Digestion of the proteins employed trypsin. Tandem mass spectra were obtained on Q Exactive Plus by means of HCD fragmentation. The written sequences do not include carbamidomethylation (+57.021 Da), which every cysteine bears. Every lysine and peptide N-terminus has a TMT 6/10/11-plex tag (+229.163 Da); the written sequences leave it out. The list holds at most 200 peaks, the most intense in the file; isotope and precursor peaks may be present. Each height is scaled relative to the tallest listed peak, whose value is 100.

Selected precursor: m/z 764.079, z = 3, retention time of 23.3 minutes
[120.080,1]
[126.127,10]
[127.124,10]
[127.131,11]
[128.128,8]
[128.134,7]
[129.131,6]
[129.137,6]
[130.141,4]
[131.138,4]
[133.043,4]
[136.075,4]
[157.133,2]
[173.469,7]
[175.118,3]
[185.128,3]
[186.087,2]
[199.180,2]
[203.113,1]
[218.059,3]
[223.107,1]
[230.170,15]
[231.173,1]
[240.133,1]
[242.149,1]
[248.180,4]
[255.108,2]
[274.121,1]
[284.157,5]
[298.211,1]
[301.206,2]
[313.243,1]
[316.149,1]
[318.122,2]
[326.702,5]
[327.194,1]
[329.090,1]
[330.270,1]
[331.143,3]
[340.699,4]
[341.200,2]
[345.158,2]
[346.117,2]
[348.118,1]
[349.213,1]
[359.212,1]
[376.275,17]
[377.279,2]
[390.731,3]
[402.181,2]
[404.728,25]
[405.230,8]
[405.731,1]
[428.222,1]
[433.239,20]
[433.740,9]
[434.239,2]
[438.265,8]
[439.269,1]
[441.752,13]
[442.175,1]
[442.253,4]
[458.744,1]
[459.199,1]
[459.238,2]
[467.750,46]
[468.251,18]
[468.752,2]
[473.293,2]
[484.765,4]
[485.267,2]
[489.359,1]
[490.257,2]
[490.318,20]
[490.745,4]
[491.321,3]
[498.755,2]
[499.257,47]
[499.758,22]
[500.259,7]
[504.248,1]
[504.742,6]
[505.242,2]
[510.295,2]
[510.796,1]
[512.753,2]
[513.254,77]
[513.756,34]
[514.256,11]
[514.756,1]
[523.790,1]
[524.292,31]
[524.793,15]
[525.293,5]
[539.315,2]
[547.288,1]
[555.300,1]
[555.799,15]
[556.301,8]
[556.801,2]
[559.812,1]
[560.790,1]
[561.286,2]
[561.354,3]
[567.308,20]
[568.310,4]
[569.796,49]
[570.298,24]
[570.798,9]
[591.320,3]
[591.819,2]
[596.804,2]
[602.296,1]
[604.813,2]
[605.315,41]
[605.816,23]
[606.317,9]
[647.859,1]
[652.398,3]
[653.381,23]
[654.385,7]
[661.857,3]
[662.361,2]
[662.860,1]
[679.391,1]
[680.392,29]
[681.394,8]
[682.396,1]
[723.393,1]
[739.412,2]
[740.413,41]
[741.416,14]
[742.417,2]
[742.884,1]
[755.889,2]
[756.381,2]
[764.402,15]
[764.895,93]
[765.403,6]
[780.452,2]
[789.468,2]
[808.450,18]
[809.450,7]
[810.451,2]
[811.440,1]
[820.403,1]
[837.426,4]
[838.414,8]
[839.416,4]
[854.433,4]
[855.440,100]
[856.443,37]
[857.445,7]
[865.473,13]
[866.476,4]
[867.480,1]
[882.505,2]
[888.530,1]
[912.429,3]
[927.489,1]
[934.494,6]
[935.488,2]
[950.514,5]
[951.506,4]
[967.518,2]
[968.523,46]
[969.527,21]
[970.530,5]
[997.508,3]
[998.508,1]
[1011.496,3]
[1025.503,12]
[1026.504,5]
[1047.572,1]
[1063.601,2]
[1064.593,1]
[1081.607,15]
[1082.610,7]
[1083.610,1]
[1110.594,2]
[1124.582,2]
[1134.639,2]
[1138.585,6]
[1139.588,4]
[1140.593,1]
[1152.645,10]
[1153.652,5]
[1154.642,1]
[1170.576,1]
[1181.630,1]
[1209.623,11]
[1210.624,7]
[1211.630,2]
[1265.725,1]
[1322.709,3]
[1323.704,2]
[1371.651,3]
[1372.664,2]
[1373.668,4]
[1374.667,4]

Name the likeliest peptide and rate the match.
AHEIQGCLALLN[Deamidated]SYNK
Reliability: confident, 99%
Other candidates: nothing close

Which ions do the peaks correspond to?
reporter ion 126.127; reporter ion 127.124; reporter ion 127.131; reporter ion 128.128; reporter ion 128.134; reporter ion 129.131; reporter ion 129.137; reporter ion 130.141; reporter ion 131.138; imm C(cam) 133.043; imm Y 136.075; LA-CO internal 157.133; LA internal 185.128; QG internal 186.087; GC internal 218.059; cleaved tag 230.170; cleaved tag isotope 231.173; IQ internal 242.149; CL internal 274.121; b3²⁺ 284.157; LAL internal 298.211; b1 301.206; LN[Deamidated]S internal 316.149; y3²⁺ 327.194; GCL internal 331.143; b4²⁺ 340.699; b4²⁺ isotope 341.200; CLA internal 345.158; QGC internal 346.117; y1 376.275; y1 isotope 377.279; GCLA internal 402.181; b5²⁺ 404.728; b5²⁺ isotope 405.230; b5²⁺ 2nd isotope 405.731; y5²⁺ 428.222; b6²⁺ 433.239; b6²⁺ isotope 433.740; b6²⁺ 2nd isotope 434.239; b2 438.265; b2 isotope 439.269; IQGC internal 459.199; y2-NH3 473.293; y6²⁺ 484.765; y6²⁺ isotope 485.267; y2 490.318; y2 isotope 491.321; b7-H2O²⁺ 504.248; b7-NH3²⁺ 504.742; b7-NH3²⁺ isotope 505.242; b7²⁺ 513.254; b7²⁺ isotope 513.756; b7²⁺ 2nd isotope 514.256; b7²⁺ 3rd isotope 514.756; a3 539.315; b8-H2O²⁺ 560.790; b8-NH3²⁺ 561.286; b3 567.308; b3 isotope 568.310; b8²⁺ 569.796; b8²⁺ isotope 570.298; b8²⁺ 2nd isotope 570.798; b9-NH3²⁺ 596.804; b9²⁺ 605.315; b9²⁺ isotope 605.816; b9²⁺ 2nd isotope 606.317; a4 652.398; y3 653.381; y3 isotope 654.385; b10²⁺ 661.857; b10²⁺ isotope 662.361; b10²⁺ 2nd isotope 662.860; b4 680.392; b4 isotope 681.394; b4 2nd isotope 682.396; y4-NH3 723.393; y4 740.413; y4 isotope 741.416; y4 2nd isotope 742.417; a5 780.452; b5 808.450; b5 isotope 809.450; b5 2nd isotope 810.451; y5-H2O 837.426; y5-NH3 838.414; y5-NH3 isotope 839.416; y5 855.440; y5 isotope 856.443; y5 2nd isotope 857.445; b6 865.473; b6 isotope 866.476; b6 2nd isotope 867.480; y6-H2O 950.514; y6 968.523; y6 isotope 969.527; y6 2nd isotope 970.530; a7 997.508; a7 isotope 998.508; b7 1025.503; b7 isotope 1026.504; y7-H2O 1063.601; y7 1081.607; y7 isotope 1082.610; y7 2nd isotope 1083.610; a8 1110.594; y8-H2O 1134.639; b8 1138.585; b8 isotope 1139.588; b8 2nd isotope 1140.593; y8 1152.645; y8 isotope 1153.652; a9 1181.630; b9 1209.623; b9 isotope 1210.624; b9 2nd isotope 1211.630; y9 1265.725; b10 1322.709; b10 isotope 1323.704

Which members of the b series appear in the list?
b1, b2, b3, b4, b5, b6, b7, b8, b9 and b10.

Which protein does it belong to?
2-methylcitrate dehydratase-like protein (CTHT_0013170, G0S1D1, Chaetomium thermophilum), residues 224 to 239.

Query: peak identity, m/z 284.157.
The peak at m/z 284.157 is the ion b3²⁺, which here means the first 3 residues (AHE), charge 2+.